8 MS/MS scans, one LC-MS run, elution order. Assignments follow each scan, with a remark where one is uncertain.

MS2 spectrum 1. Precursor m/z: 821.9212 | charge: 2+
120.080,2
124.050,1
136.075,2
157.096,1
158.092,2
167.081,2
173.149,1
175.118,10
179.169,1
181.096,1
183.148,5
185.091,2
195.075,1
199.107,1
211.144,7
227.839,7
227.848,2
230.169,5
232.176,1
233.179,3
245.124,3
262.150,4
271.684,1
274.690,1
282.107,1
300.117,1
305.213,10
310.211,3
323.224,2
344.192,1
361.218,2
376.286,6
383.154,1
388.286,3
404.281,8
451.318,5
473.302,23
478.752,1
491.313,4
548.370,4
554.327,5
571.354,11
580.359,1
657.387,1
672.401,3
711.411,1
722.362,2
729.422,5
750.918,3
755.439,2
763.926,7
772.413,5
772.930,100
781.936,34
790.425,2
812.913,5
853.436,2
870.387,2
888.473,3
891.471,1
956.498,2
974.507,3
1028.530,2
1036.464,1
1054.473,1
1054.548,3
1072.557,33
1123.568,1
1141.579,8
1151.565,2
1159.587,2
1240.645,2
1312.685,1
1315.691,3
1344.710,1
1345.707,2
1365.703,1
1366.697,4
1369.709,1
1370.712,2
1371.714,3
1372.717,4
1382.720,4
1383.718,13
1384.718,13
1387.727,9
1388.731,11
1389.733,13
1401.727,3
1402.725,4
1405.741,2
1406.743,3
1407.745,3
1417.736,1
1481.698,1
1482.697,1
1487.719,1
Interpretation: [TMTpro]-VS[Phospho]PSDTTPLVSR
Posterior probability: 98%
Mods: a TMTpro tag on the N-terminus and phosphorylation on S2; Backbone bonds with an ion: 9 of 11; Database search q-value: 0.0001; Precursor neutral mass: 1641.828 Da; Residues whose order the peaks leave open: P3-S4, P8-L9
Peak identities: 772.930 = p-H3PO4 2+, 1072.557 = y10, 473.302 = b2-H3PO4, 571.354 = y5, 175.118 = y1, 305.213 = tag ion, 404.281 = b1, 1141.579 = y11-H3PO4, 211.144 = PL internal, 376.286 = a1, 812.913 = p-H2O 2+, 183.148 = PL-CO internal, 554.327 = y5-NH3, 772.413 = b5-H3PO4, 262.150 = y2, 1054.548 = y10-H2O, 888.473 = y8, 974.507 = b7-H3PO4, 310.211 = PLV internal, 245.124 = y2-NH3, 672.401 = y6, 167.081 = PS-H2O internal, 158.092 = y1-NH3, 755.439 = y7-H2O, 870.387 = b5, 361.218 = y3, 185.091 = PS internal, 282.107 = PSD-H2O internal, 344.192 = y3-NH3, 300.117 = PSD internal, 157.096 = PS-CO internal, 1054.473 = b7-H2O, 657.387 = b4-H3PO4, 199.107 = TP internal, 181.096 = TP-H2O internal

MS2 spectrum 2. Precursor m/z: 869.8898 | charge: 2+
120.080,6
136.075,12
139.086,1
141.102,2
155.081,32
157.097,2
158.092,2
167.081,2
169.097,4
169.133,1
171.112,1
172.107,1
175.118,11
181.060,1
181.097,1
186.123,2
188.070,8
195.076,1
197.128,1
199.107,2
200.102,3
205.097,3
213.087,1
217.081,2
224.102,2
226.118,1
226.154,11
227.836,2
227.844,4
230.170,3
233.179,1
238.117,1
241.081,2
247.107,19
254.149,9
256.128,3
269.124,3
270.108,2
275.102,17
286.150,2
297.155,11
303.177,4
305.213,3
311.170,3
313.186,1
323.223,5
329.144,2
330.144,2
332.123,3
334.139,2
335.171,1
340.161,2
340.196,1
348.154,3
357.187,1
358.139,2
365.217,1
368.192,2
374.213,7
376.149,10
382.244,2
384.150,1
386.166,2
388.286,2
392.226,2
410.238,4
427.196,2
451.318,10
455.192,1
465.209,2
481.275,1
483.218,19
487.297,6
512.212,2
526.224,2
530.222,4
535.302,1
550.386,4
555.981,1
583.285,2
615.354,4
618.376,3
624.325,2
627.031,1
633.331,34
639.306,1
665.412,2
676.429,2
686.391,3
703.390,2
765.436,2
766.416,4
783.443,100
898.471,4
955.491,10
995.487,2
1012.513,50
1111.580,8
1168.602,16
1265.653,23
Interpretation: [Acetyl]-SYT[Phospho]PGVGGDPAQLAQR
Posterior probability: 65%
Competing matches: [Acetyl]-S[Phospho]YTPGVGGDPAQLAQR, 30%
Precursor neutral mass: 1737.765 Da
Peak identities (first sequence): 783.443 = y7, 1012.513 = y10, 633.331 = y13 2+, 155.081 = PG internal, 1265.653 = y13, 483.218 = PGVGGD internal, 275.102 = b2-H2O, 1168.602 = y12, 136.075 = Imm-Y, 175.118 = y1, 297.155 = PAQ internal, 376.149 = b3-H3PO4, 955.491 = y9, 254.149 = PGV internal, 1111.580 = y11, 374.213 = y3, 487.297 = y4, 766.416 = y7-NH3, 615.354 = y5, 530.222 = b5-H3PO4, 898.471 = y8, 410.238 = PAQL internal, 169.097 = PA internal, 303.177 = y2, 311.170 = PGVG internal, 686.391 = y6, 200.102 = AQ internal, 286.150 = y2-NH3, 141.102 = PA-CO internal, 157.097 = GV internal, 158.092 = y1-NH3, 368.192 = PGVGG internal, 624.325 = y13-H2O 2+, 329.144 = VGGD internal, 995.487 = y10-NH3, 270.108 = GDP internal, 481.275 = PAQLA internal, 313.186 = AQL internal, 213.087 = DP internal, 172.107 = AQ-CO internal, 357.187 = y3-NH3

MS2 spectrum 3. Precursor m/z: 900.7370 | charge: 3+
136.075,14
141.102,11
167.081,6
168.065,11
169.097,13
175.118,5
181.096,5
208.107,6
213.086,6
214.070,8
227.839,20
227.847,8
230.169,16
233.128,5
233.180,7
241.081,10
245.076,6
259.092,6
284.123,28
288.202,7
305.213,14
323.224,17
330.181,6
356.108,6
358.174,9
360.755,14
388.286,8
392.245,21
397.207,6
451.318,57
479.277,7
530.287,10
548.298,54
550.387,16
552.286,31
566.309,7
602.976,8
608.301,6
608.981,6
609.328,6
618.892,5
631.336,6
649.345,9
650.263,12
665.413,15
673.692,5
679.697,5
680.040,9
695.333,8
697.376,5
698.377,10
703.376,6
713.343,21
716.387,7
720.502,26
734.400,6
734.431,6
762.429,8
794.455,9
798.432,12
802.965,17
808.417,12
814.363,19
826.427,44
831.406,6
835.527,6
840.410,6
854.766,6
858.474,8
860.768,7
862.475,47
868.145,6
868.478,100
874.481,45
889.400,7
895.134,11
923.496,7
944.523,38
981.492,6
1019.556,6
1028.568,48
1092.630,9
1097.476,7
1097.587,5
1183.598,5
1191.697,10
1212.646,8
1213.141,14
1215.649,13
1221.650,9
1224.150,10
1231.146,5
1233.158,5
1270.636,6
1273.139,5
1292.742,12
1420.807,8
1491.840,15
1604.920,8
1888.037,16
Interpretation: [TMTpro]-SM[Oxidation]SSIPPYPASSLASSS[Phospho]PPGS[Phospho]GR
Posterior probability: 55%
Competing matches: [TMTpro]-SM[Oxidation]SSIPPYPASSLAS[Phospho]SSPPGS[Phospho]GR, 15%; [TMTpro]-SM[Oxidation]SSIPPYPASSLASS[Phospho]SPPGS[Phospho]GR, 10%; none of these, 20%
Precursor neutral mass: 2699.189 Da
Peak identities (first sequence): 826.427 = b5, 552.286 = y6-H3PO4, 713.343 = b4, 392.245 = b1, 305.213 = tag ion, 136.075 = Imm-Y, 808.417 = b5-H2O, 650.263 = y6, 798.432 = a5, 649.345 = b4-CH4SO, 762.429 = b5-CH4SO, 695.333 = b4-H2O, 608.301 = b3-H2O, 1183.598 = b8, 175.118 = y1

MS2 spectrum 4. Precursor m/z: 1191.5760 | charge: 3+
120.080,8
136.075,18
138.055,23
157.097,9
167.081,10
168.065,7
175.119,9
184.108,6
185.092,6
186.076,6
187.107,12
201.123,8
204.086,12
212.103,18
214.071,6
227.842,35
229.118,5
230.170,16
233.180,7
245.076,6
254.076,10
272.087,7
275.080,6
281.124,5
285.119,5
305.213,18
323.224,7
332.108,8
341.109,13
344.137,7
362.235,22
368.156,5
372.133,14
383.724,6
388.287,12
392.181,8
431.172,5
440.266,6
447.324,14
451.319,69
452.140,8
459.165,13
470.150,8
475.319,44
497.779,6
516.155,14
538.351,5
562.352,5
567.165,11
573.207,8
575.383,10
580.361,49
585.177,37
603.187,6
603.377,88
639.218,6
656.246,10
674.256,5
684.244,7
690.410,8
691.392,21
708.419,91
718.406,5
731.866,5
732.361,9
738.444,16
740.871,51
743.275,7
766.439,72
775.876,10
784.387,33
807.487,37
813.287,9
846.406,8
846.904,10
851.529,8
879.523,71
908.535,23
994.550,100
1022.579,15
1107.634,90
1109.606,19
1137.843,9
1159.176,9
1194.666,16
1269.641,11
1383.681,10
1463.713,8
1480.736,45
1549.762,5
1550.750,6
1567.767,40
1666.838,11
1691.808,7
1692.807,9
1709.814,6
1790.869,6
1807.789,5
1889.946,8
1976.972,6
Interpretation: [TMTpro]-GIQYIDLSS[Phospho]DSEDVVSPNC[Carbamidomethyl]SNTVQEK[TMTpro]
Posterior probability: 45%
Competing matches: [TMTpro]-GIQYIDLSSDS[Phospho]EDVVSPNC[Carbamidomethyl]SNTVQEK[TMTpro], 45%
Precursor neutral mass: 3571.706 Da
Peak identities (first sequence): 994.550 = b6, 708.419 = y3, 1107.634 = b7, 603.377 = b3, 766.439 = b4, 879.523 = b5, 451.319 = y1, 740.871 = y10 2+, 580.361 = y2, 1480.736 = y10, 475.319 = b2, 1567.767 = y11, 807.487 = y4, 784.387 = y11 2+, 908.535 = y5, 362.235 = b1, 691.392 = y3-NH3, 1109.606 = y7, 212.103 = PN internal, 136.075 = Imm-Y, 305.213 = tag ion, 1194.666 = b8, 738.444 = a4, 1022.579 = y6, 372.133 = PNC[Carbamidomethyl] internal, 447.324 = a2, 459.165 = SPNC[Carbamidomethyl] internal, 187.107 = VS internal, 1666.838 = y12, 1269.641 = y8, 167.081 = SP-H2O internal, 1383.681 = y9, 775.876 = y11-NH3 2+, 575.383 = a3, 732.361 = y10-NH3 2+, 157.097 = SP-CO internal, 332.108 = DSE internal, 851.529 = a5, 201.123 = LS internal, 690.410 = y3-H2O, 1463.713 = y10-NH3, 573.207 = PNC[Carbamidomethyl]SN internal, 392.181 = YID internal, 1709.814 = b13-H3PO4, 1550.750 = y11-NH3, 185.092 = SP internal, 245.076 = ED internal, 184.108 = PN-CO internal, 275.080 = NC[Carbamidomethyl] internal, 731.866 = y10-H2O 2+, 562.352 = y2-H2O, 674.256 = PNC[Carbamidomethyl]SNT internal, 1549.762 = y11-H2O, 1807.789 = b13, 229.118 = ID internal

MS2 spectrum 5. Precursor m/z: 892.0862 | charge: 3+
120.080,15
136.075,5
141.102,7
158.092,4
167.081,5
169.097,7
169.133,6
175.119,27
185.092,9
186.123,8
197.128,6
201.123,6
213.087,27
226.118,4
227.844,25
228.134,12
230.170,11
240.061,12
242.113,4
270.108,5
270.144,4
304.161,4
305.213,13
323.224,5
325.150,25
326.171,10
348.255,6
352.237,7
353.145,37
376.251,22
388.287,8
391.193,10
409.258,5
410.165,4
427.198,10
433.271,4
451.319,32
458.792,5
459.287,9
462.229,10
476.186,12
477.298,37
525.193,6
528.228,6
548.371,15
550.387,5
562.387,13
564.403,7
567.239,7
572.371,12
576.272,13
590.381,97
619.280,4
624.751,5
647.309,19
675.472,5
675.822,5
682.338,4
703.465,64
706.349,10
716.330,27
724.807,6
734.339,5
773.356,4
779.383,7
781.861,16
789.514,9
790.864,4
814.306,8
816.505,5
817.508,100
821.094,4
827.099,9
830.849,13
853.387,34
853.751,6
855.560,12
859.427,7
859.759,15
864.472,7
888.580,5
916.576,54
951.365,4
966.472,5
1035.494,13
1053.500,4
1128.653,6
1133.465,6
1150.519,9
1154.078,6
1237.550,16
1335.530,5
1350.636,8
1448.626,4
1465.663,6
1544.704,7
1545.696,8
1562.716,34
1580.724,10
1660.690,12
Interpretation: [TMTpro]-ATLLNVPDLSDS[Phospho]IHS[Phospho]ANASER
Posterior probability: 98%
Mods: a TMTpro tag on the N-terminus, phosphorylation on S12 and phosphorylation on S15; Backbone bonds with an ion: 15 of 20; Precursor neutral mass: 2673.237 Da; Residues whose order the peaks leave open: P7-D8, L9-I13
Peak identities: 817.508 = b5, 590.381 = b3, 703.465 = b4, 916.576 = b6, 477.298 = b2, 853.387 = y8-H3PO4, 175.119 = y1, 213.087 = PD internal, 716.330 = y7-H3PO4, 376.251 = b1, 647.309 = y6, 859.759 = p-H3PO4 3+ 13C, 562.387 = a3, 830.849 = y15-H3PO4 2+, 305.213 = tag ion, 576.272 = y5, 228.134 = LN internal, 572.371 = b3-H2O, 1660.690 = y15-H3PO4, 476.186 = y8 2+, 462.229 = y4, 326.171 = PDL internal, 391.193 = y3, 427.198 = y8-H3PO4 2+, 459.287 = b2-H2O, 185.092 = PD-CO internal, 789.514 = a5, 814.306 = y7, 859.427 = p-H3PO4 3+, 567.239 = y10-H3PO4 2+, 169.133 = VP-CO internal, 528.228 = PDLSD internal, 1128.653 = b8, 724.807 = y13-H3PO4 2+, 201.123 = LS internal, 1133.465 = y10-H3PO4, 197.128 = VP internal, 348.255 = a1, 888.580 = a6, 1335.530 = y12-H3PO4, 675.472 = a4, 966.472 = y9-H3PO4, 624.751 = y11-H3PO4 2+, 158.092 = y1-NH3, 304.161 = y2, 951.365 = y8

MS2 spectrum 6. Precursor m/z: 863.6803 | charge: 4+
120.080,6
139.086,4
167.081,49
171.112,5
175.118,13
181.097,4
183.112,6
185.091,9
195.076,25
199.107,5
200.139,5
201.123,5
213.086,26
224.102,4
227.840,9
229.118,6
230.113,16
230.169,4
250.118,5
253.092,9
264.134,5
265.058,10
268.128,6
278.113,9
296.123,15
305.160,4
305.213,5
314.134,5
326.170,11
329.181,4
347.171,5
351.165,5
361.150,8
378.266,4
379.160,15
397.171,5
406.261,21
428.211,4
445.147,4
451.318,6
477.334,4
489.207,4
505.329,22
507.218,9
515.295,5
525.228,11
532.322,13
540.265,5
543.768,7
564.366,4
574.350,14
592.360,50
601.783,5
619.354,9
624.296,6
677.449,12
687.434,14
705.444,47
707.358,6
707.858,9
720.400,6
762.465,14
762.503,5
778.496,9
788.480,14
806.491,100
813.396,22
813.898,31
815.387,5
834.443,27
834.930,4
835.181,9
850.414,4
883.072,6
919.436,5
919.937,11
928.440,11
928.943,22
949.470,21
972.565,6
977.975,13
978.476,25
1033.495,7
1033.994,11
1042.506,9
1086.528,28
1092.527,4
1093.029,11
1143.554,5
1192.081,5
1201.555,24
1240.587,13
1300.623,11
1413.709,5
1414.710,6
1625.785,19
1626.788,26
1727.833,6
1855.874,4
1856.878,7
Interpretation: [TMTpro]-TVSLTPS[Phospho]PTTQVETPDLVDHDNTSPLFR
Posterior probability: 90%
Competing matches: [TMTpro]-TVSLTPSPT[Phospho]TQVETPDLVDHDNTSPLFR, 5%
Mods: a TMTpro tag on the N-terminus and phosphorylation on S7; Backbone bonds with an ion: 19 of 27; Precursor neutral mass: 3450.692 Da; Residues whose order the peaks leave open: P6-T9, T10-Q11, E13-T14, P15-D16, P25-F27
Peak identities (first sequence): 806.491 = b5, 592.360 = b3, 167.081 = SP-H2O internal, 705.444 = b4, 813.898 = y14 2+ 13C, 1086.528 = y9, 834.443 = y7, 213.086 = PD internal, 1626.788 = y14 13C, 978.476 = y17 2+ 13C, 1201.555 = y10, 813.396 = y14 2+, 505.329 = b2, 928.943 = y16 2+ 13C, 949.470 = y8, 406.261 = b1, 1625.785 = y14, 230.113 = TQ internal, 296.123 = TPD-H2O internal, 687.434 = b4-H2O, 788.480 = b5-H2O, 574.350 = b3-H2O, 532.322 = y4, 175.118 = y1, 977.975 = y17 2+, 677.449 = a4, 1033.994 = y18-NH3 2+ 13C, 1300.623 = y11, 928.440 = y16 2+, 326.170 = PDL internal, 919.937 = y16-NH3 2+, 265.058 = PS[Phospho] internal, 778.496 = a5, 185.091 = SP internal, 619.354 = y5, 253.092 = DH internal, 707.858 = y12 2+ 13C, 1033.495 = y18-NH3 2+, 1856.878 = y16 13C, 543.768 = y9 2+, 720.400 = y6, 183.112 = SL-H2O internal, 1414.710 = y12 13C, 972.565 = b7-H3PO4, 120.080 = Imm-F, 707.358 = y12 2+, 229.118 = VE internal, 199.107 = TP internal, 201.123 = SL internal, 515.295 = y4-NH3, 171.112 = TP-CO internal, 1413.709 = y12, 540.265 = PDLVD internal, 919.436 = y16-H2O 2+, 305.213 = tag ion, 314.134 = TPD internal, 305.160 = y2-NH3, 1092.527 = y19 2+, 181.097 = TP-H2O internal, 477.334 = a2, 564.366 = a3, 1855.874 = y16, 378.266 = a1, 329.181 = TQV internal, 428.211 = PTTQ internal

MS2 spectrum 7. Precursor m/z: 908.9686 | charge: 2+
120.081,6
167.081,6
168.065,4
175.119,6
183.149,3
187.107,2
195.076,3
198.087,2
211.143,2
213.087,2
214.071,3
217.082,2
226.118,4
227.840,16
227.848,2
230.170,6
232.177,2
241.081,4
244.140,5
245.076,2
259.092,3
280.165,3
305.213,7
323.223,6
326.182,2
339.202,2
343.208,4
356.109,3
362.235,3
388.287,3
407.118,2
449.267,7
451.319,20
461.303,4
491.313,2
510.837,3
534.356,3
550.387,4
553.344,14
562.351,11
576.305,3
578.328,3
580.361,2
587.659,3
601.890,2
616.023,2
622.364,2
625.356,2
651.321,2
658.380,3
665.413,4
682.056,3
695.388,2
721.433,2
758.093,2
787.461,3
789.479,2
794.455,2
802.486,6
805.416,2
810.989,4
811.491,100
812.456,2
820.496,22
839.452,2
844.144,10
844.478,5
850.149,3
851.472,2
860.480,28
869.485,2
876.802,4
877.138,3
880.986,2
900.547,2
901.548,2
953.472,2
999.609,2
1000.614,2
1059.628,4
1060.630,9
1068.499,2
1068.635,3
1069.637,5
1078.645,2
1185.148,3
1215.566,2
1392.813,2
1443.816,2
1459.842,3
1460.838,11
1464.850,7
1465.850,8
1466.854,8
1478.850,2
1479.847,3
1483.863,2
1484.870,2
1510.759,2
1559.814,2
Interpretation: [TMTpro]-GSLPQLVS[Phospho]PIVS[Phospho]R
Posterior probability: 90%
Mods: a TMTpro tag on the N-terminus, phosphorylation on S8 and phosphorylation on S12; Backbone bonds with an ion: 8 of 12; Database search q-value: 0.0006; Precursor neutral mass: 1815.923 Da; Residues whose order the peaks leave open: P4-Q5, P9-S12
Peak identities: 553.344 = y5-H3PO4, 562.351 = b3, 449.267 = b2, 305.213 = tag ion, 175.119 = y1, 244.140 = y2-H3PO4, 343.208 = y3-H3PO4, 787.461 = b5, 534.356 = a3, 362.235 = b1, 1068.635 = b8-H3PO4, 651.321 = y5, 999.609 = b7, 900.547 = b6

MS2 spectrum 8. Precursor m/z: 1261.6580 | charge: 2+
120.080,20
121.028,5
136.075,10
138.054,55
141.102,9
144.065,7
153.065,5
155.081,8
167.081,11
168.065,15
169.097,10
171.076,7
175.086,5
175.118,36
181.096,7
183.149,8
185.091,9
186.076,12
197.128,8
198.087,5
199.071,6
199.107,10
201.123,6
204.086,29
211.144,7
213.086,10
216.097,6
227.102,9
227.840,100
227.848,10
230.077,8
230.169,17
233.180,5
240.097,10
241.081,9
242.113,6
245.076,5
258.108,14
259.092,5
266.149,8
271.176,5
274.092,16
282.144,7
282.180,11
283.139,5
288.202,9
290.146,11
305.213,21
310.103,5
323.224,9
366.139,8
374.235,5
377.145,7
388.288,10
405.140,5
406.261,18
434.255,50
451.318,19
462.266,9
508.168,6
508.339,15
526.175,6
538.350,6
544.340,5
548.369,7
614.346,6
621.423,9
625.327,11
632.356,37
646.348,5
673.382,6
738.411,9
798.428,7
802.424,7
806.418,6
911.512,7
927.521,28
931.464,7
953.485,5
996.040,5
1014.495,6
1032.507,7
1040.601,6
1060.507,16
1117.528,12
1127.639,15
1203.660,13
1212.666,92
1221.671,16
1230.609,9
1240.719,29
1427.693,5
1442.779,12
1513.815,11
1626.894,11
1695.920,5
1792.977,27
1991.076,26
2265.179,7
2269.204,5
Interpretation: [TMTpro]-EPTPS[Phospho]IASDISLPIATQELR
Posterior probability: 99%
Mods: a TMTpro tag on the N-terminus and phosphorylation on S5; Backbone bonds with an ion: 12 of 19; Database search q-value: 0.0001; Precursor neutral mass: 2521.301 Da; Residues whose order the peaks leave open: P2-T3, P4-S5, S8-D9, P13-A15, T16-E18
Peak identities: 1212.666 = p-H3PO4 2+, 434.255 = b1, 632.356 = b3, 175.118 = y1, 1240.719 = y11, 927.521 = y8, 1792.977 = y17-H3PO4, 1991.076 = y19-H3PO4, 305.213 = tag ion, 406.261 = a1, 1127.639 = y10, 1442.779 = y13, 1513.815 = y14, 1626.894 = y15, 282.180 = PIA internal, 288.202 = y2, 798.428 = b5-H3PO4, 911.512 = b6-H3PO4, 1040.601 = y9, 614.346 = b3-H2O, 271.176 = y2-NH3, 996.040 = y19-H3PO4 2+, 1695.920 = y16-H3PO4, 646.348 = y5

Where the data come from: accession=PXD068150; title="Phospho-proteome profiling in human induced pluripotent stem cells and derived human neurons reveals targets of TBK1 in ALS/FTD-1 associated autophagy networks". The analysed material came from Homo sapiens. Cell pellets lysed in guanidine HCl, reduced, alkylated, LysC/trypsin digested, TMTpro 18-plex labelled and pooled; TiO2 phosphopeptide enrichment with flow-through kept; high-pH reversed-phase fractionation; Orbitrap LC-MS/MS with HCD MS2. Recorded for this sample: method: TMTpro 18-plex, Orbitrap HCD MS2. The proteins underwent trypsin digestion. Acquired with HCD fragmentation.